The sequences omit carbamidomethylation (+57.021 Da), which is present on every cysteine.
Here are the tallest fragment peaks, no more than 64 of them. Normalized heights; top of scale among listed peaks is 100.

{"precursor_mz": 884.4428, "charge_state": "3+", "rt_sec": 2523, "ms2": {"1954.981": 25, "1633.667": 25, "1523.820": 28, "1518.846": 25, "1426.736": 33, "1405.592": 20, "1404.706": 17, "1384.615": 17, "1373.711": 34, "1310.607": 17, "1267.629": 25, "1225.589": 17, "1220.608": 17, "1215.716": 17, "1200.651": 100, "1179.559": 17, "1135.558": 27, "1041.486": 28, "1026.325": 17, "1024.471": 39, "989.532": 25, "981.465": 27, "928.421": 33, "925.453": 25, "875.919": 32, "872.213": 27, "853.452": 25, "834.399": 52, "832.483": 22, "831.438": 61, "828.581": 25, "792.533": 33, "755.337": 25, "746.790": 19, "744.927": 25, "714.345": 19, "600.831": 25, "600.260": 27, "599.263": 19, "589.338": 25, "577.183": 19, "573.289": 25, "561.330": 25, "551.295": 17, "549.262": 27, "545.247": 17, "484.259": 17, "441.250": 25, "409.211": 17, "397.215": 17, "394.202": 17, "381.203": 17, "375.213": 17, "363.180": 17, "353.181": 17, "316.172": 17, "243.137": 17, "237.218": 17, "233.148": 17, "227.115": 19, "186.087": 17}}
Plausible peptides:
  FLNTLYTMGPSPEPNITILWSEK (confidence 90%)
Matched intensity: 30%
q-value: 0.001
Precursor neutral mass: 2650.307 Da
Labelled peaks:
363.180 y3
549.262 y4
989.532 y8
1200.651 y10
600.831 y10++
1426.736 y12
834.399 y15++
375.213 b3
589.338 b5
853.452 b7
1041.486 b9
1225.589 b11
1024.471 b9-NH3
561.330 a5

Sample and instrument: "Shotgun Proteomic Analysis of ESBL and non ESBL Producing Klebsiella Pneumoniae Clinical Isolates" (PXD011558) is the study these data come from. Sample: Klebsiella pneumoniae subsp. pneumoniae KP5-1. Shotgun proteomics of clinical Klebsiella pneumoniae isolates, comparing isolates that produce extended-spectrum beta-lactamase (ESBL) with non-producers. Digestion was done with trypsin. Spectra from TripleTOF 5600.